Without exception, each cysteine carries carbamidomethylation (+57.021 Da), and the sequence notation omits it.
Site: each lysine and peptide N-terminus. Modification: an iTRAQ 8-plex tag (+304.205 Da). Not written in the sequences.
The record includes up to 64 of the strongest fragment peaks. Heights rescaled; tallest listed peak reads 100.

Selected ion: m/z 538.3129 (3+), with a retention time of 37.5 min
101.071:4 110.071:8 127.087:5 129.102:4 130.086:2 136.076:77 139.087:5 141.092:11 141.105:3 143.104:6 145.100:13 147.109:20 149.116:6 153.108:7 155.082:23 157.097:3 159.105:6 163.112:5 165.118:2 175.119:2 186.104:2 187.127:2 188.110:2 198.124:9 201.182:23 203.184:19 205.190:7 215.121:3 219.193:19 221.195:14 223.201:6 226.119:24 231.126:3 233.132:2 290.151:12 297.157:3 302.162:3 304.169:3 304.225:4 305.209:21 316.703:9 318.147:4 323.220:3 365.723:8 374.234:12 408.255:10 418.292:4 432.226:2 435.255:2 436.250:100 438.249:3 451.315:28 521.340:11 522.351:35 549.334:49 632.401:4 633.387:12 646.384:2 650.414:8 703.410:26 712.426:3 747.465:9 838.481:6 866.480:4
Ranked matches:
#1 MIPGYPQAK (high)
Mods: only the fixed ones
Elemental formula: C60[13C]14H121N17[15N]2O18S
Calculated mass: 1611.9268 Da
Intensity explained: 64%
Bond coverage: 8 of 8
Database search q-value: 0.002
Order taken from the database: none
Ion assignments:
  436.25 b1
  136.08 immonium Y
  549.33 b2
  522.35 y2
  451.32 y1
  703.41 b4
  226.12 int. PQ
  155.08 int. PG
  305.21 cleaved tag
  374.23 y4++
  633.39 y3-NH3
  521.34 a2
  408.26 a1
  747.47 y4
  198.12 int. PQ-CO
  650.41 y3
  365.72 y4-NH3++
  127.09 int. PG-CO
  101.07 immonium Q
  632.40 y3-H2O
  866.48 b5
  646.38 b3

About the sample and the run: The sample under study is from Capra hircus. Experimental condition: strain: Anhui white goat; material: ovary; itraq mix: prepubertal and pubertal ovaries. Proteolytic enzyme: trypsin. Instrument for these spectra: Q Exactive HF.